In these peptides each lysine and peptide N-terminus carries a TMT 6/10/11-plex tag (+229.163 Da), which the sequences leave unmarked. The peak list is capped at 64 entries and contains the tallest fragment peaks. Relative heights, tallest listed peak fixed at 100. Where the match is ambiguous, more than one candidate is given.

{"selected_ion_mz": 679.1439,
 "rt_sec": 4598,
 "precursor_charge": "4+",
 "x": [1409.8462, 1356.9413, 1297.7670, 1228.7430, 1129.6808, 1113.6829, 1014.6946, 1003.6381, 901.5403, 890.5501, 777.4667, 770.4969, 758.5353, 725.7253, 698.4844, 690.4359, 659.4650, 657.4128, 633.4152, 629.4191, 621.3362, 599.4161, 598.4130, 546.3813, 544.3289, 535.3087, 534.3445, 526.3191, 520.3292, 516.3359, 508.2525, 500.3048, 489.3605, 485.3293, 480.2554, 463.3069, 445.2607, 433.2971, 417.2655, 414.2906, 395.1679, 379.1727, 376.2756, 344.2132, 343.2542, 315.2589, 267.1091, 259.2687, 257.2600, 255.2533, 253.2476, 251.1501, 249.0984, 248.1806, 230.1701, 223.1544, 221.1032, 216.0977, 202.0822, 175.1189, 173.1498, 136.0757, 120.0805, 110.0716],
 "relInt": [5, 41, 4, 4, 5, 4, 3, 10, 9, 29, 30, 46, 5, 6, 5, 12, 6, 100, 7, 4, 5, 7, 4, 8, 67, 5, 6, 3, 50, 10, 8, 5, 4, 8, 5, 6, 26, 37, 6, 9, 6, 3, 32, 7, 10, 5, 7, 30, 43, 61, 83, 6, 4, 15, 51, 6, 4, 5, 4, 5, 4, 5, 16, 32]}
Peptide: NTVIIMTSNLGAEHLLSGLSGK - 0.90
Modified residues: only the fixed ones
Calculated mass: 2712.5250 Da
Mass error: +7.9 ppm
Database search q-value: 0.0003
Neutral mass: 2712.546 Da
Ion assignments: {"376.28": "y1", "433.30": "y2", "520.33": "y3", "633.42": "y4", "690.44": "y5", "777.47": "y6", "890.55": "y7", "1003.64": "y8", "344.21": "b1", "445.26": "b2", "544.33": "b3", "657.41": "b4", "770.50": "b5", "901.54": "b6", "526.32": "b3-H2O", "417.27": "a2", "516.34": "a3", "629.42": "a4", "202.08": "int. SN", "223.15": "int. HL-CO", "249.10": "int. EH-H2O", "251.15": "int. HL", "267.11": "int. EH", "395.17": "int. GAEH", "110.07": "imm H", "230.17": "whole tag"}

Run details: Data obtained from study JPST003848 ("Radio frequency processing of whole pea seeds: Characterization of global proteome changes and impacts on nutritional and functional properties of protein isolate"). The sample material stems from Lathyrus oleraceus subsp. oleraceus. The sample: material: seed protein isolate. The digesting enzyme was trypsin. Acquired on Q Exactive.